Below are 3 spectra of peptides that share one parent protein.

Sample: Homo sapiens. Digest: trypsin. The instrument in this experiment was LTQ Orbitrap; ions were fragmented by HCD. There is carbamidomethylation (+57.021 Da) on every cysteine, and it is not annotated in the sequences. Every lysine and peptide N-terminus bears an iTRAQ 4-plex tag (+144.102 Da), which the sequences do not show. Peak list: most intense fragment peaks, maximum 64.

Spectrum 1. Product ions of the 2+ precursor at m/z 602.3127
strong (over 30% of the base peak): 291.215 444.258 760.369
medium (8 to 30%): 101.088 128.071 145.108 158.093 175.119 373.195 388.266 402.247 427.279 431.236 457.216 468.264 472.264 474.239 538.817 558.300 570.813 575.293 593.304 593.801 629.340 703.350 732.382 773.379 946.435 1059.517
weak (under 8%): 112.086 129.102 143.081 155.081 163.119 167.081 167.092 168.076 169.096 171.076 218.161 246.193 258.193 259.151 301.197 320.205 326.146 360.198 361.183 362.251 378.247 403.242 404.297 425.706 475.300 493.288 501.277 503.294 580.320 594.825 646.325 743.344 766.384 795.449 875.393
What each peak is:
175.119,y1 +R
360.198,y3 +QG
474.239,y4 +N
575.293,y5 +T
646.325,y6 +A
703.350,y7 +G
760.369,y8 +G
875.393,y9 +D
946.435,y10 +A
258.193,b1 +L
444.258,b3 +AD
501.277,b4 +G
558.300,b5 +G
629.340,b6 +A
158.093,y1-NH3
457.216,y4-NH3
743.344,y8-NH3
593.304,precursor-H2O 2+
593.801,precursor-NH3 2+
112.086,immonium R-NH3
145.108,tag ion
Peptide candidates:
1) LADGGATNQGR (confidence 99%)

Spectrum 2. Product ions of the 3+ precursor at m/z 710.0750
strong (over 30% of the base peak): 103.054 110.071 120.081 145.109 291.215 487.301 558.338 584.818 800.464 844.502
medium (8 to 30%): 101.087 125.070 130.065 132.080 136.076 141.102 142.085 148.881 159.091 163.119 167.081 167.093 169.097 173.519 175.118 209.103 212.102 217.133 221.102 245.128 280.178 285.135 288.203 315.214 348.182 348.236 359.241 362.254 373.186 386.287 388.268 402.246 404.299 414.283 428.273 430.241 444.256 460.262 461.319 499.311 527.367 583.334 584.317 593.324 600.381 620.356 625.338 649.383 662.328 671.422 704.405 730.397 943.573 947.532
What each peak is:
175.118,y1 +R
600.381,y5
844.502,y7 +PF
943.573,y8 +V
359.241,b2 +TL
487.301,b3 +Q
558.338,b4 +A
671.422,b5 +L
800.464,b6 +E
947.532,b7 +F
593.324,b9 2+ +HT
584.317,b9-H2O 2+
584.818,b9-NH3 2+
704.405,precursor-NH3 3+
373.186,internal-PFQ
110.071,immonium H
120.081,immonium F
145.109,tag ion
Peptide candidates:
1) TLQALEFHTVPFQLLAR (confidence 99%)

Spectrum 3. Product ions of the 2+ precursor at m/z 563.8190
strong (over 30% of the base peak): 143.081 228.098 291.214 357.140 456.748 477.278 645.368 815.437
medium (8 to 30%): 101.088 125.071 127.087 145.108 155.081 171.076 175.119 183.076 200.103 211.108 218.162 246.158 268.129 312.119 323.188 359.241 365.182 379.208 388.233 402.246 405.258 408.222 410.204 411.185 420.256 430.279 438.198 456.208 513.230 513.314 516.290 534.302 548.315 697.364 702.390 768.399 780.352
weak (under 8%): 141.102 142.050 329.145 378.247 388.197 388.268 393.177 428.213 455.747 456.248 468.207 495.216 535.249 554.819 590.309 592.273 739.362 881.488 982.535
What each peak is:
291.214,y1 +K
405.258,y2 +N
534.302,y3 +E
697.364,y4 +Y
768.399,y5 +A
881.488,y6 +I
246.158,b1 +T
359.241,b2 +I
430.279,b3 +A
388.233,y2-NH3
516.290,y3-H2O
218.162,a1
554.819,precursor-H2O 2+
145.108,tag ion
Peptide candidates:
1) TIAYENK (confidence 99%)

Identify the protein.
Galectin-3-binding protein (LGALS3BP, Q08380).

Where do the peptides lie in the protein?
LADGGATNQGR (26-36), TLQALEFHTVPFQLLAR (377-393), TIAYENK (515-521).

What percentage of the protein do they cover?
The peptides include 35 of the 585 residues of the protein (6%).